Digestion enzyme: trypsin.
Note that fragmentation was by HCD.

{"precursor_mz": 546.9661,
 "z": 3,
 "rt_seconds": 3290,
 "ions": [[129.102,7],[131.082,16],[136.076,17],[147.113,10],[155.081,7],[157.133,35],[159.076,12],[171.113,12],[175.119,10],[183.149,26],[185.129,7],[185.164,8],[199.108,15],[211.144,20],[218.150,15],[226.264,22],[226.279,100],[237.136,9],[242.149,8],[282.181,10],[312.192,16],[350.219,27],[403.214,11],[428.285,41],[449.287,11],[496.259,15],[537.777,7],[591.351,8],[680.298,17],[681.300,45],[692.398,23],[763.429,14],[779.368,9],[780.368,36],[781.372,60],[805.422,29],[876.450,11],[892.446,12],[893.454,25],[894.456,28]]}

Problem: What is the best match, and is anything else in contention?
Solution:
#1 IVHVGPSDAATYPIAK	0.99

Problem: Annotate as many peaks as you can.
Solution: 129.102 y1-H2O+; 136.076 imm Y; 147.113 y1+; 185.164 a2+; 218.150 y2+; 282.181 internal-PIA; 350.219 b3+; 403.214 b8++; 428.285 y4+; 449.287 b4+; 591.351 y5+; 692.398 y6+; 763.429 y7+; 805.422 b8+; 876.450 b9+

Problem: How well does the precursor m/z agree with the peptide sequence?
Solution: The expected m/z is 546.9665, making the error -0.8 ppm.

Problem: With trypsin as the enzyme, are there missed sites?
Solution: Count: 0.

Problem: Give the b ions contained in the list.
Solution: b3, b4, b8 and b9.

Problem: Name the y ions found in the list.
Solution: y1, y2, y4, y5, y6 and y7.